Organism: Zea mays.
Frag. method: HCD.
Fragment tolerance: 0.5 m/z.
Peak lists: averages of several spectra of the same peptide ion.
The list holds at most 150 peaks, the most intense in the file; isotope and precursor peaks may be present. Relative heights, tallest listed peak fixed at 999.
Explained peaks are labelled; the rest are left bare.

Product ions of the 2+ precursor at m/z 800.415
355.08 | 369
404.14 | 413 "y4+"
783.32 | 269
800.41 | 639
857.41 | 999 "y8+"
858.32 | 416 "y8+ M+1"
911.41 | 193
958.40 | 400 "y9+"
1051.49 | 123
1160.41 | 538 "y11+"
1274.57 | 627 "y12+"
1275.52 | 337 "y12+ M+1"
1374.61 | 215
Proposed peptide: LLVNSDTPQEVEAGK
Conf.: probable, 90%
Mods: none | Chemical formula: C68H114N18O26 | Calculated monoisotopic mass: 1598.8152 Da | Bond coverage: 5 of 14